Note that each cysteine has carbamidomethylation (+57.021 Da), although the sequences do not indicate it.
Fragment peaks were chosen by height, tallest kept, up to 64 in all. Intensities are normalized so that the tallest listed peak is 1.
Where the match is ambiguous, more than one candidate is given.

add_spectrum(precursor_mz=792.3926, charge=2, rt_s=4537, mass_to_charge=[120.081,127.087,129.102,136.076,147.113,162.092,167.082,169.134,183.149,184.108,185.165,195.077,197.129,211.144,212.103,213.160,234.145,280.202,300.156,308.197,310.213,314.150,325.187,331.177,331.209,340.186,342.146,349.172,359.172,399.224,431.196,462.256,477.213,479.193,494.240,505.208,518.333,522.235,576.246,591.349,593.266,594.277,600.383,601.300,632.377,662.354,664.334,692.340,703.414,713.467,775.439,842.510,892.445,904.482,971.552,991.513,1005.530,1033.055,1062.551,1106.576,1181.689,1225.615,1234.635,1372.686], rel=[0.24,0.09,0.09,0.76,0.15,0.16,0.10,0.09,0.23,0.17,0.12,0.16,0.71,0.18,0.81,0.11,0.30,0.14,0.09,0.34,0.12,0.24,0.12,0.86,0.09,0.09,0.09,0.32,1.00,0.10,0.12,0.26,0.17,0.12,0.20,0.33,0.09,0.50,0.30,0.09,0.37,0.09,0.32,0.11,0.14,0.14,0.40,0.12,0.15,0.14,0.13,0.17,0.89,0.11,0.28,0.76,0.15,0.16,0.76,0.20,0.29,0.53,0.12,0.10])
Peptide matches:
1) [Delta:H(2)C(2)]-QGFYAVVEAMIDSK (confidence 90%)
Modifications: an acetaldehyde adduct on the N-terminus
Theoretical neutral mass: 1582.7701 Da
Error: +0.3 ppm
Share of listed intensity explained: 64%
Protein: Phycobiliprotein ApcE (apcE, Q55544)
Location: 630-643
Protein's organism: Synechocystis sp.
Observed mass: 1582.771 Da
Order not fixed by the main ion series: Q1-G2, V7-E8, A9-M10
Matched peaks: b3 at 359.172 | y8 at 892.445 | a3 at 331.177 | b2 at 212.103 | imm Y at 136.076 | y9 at 991.513 | y10 at 1062.551 | y11 at 1225.615 | b4 at 522.235 | y6 at 664.334 | b5 at 593.266 | b4-NH3 at 505.208 | y3 at 349.172 | y2 at 234.145 | b5-NH3 at 576.246 | y4 at 462.256 | imm F at 120.081 | a4 at 494.240 | a2 at 184.108 | b2-NH3 at 195.077 | y1 at 147.113 | b6 at 692.340 | internal-VEAM at 431.196 | internal-AVVE at 399.224 | y12 at 1372.686 | internal-VEA at 300.156 | y1-H2O at 129.102 | a1 at 127.087 | b3-NH3 at 342.146

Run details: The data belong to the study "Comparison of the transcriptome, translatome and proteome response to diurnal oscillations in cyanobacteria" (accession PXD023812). The biological material was derived from Synechocystis sp. PCC 6803 substr. GT-I. Recorded for this sample: strain: PCC 6803 substrain GT-I; material: cells; medium: BG-11; setting: turbidostat photobioreactor, artificial day-night light regime, 7% CO2. Digestion protease: trypsin. The fragmentation method was HCD, and the measurements were made on Q Exactive HF.